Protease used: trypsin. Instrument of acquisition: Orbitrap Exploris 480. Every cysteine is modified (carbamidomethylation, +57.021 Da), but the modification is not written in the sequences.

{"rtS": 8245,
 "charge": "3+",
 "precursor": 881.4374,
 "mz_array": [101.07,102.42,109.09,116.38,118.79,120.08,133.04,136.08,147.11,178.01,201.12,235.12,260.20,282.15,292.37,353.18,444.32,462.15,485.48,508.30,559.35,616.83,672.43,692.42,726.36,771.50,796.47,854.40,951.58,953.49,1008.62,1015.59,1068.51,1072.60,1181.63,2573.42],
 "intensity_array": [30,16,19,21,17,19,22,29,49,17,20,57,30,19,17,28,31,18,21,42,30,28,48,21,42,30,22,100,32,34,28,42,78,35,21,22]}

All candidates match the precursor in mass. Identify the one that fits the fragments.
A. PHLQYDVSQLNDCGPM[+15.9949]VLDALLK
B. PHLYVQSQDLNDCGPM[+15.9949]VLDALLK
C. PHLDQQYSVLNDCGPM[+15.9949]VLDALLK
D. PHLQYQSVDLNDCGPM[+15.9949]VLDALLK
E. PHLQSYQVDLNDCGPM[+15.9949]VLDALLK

Selected: E, PHLQSYQVDLNDCGPM[+15.9949]VLDALLK. The counts of b and y ions that match are 12 for A, 13 for B, 12 for C, 14 for D and 16 for E.

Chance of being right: 0.95
Fragment matches:
- 101.07: imm(Q)
- 133.04: imm(C(cam))
- 136.08: imm(Y)
- 147.11: y(1)+
- 235.12: b(2)+
- 260.20: y(2)+
- 282.15: b(5)++
- 444.32: y(4)+
- 508.30: y(9)++
- 559.35: y(5)+
- 616.83: y(11)++
- 672.43: y(6)+
- 726.36: b(6)+
- 771.50: y(7)+
- 854.40: b(7)+
- 951.58: y(9)-CH4SO+
- 953.49: b(8)+
- 1015.59: y(9)+
- 1068.51: b(9)+
- 1072.60: y(10)+